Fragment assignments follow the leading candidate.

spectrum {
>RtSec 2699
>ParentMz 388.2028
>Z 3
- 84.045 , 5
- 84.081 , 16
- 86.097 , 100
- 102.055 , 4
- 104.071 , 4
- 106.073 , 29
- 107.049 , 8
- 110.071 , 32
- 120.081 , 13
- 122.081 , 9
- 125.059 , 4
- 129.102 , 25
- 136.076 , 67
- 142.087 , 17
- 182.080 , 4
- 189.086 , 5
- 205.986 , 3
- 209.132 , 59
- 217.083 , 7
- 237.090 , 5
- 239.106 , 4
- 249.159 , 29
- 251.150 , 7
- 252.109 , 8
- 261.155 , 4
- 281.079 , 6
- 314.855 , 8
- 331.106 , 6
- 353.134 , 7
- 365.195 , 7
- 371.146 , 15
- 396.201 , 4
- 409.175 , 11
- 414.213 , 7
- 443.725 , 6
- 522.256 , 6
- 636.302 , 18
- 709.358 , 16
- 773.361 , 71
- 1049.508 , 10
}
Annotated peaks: 84.081 imm K-NH3, 86.097 imm L/I, 102.055 y1-CH4SO, 110.071 imm H, 136.076 imm Y, 217.083 y2-CH4SO, 249.159 a2, 251.150 int(IH), 252.109 int(HN), 281.079 y2, 365.195 int(IHN), 409.175 y3, 414.213 int(YIH), 443.725 y7(2+), 522.256 y4, 636.302 y5, 709.358 y6-CH4SO, 773.361 y6, 1049.508 y8
Match: IYIHNIKDM[+15.9949]
Probability: 99%
Mods: oxidation on M9; Molecular formula: C52H83N13O15S; Theoretical neutral mass: 1161.5852 Da; Explained intensity: 64%; Protein match: WD repeat domain phosphoinositide-interacting protein 1 (WIPI1, Q5MNZ9); Observed mass: 1161.587 Da; Order taken from the database: D8-M9

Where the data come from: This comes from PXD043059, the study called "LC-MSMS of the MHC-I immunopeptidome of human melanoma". Species: Homo sapiens. Experimental condition: extract: MHC class I immunoprecipitated peptides. No protease step here; the peptides were measured undigested. The measurements were made on orbitrap.